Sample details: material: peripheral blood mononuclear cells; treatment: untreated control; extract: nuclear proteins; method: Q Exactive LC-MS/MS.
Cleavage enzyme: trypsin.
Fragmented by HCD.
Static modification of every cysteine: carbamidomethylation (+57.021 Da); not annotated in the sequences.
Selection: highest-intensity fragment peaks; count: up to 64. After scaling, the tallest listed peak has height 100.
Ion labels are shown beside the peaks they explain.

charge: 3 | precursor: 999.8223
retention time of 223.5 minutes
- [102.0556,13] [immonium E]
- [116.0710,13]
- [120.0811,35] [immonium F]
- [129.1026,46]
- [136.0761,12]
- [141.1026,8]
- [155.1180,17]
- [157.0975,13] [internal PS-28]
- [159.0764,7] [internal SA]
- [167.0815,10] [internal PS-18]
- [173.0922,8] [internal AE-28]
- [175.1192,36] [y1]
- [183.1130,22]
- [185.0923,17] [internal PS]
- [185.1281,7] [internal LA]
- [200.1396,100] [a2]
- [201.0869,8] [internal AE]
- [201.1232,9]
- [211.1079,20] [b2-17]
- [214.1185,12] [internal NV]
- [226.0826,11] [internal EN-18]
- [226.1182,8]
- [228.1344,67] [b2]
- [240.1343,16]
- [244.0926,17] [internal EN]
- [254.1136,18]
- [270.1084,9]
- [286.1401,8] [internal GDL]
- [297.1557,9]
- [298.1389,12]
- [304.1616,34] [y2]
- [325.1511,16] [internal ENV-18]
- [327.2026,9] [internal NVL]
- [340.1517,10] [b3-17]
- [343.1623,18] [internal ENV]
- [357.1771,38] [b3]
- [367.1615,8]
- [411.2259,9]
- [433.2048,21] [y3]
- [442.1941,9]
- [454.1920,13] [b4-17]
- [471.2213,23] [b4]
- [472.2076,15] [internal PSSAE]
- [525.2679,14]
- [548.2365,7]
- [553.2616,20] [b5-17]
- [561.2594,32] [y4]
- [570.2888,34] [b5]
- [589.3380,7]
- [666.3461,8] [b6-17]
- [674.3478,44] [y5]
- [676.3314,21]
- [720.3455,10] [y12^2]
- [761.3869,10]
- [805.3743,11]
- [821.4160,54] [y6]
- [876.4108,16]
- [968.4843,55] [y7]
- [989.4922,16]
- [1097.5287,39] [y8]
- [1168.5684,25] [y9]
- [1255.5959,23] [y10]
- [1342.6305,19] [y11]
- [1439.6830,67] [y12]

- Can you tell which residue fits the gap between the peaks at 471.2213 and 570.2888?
  Peak-to-peak difference 99.0675; matches valine (V), residue mass 99.0684.

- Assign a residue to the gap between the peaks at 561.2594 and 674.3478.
  With a residue mass of 113.0841, leucine or isoleucine (L/I) matches the gap of 113.0884.

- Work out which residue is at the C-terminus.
  The residue is arginine (R).

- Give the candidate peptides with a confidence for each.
  NLENVLAEKFGDLDPSSAEFFLQEER
Certainty: 0.99
Not ruled out: none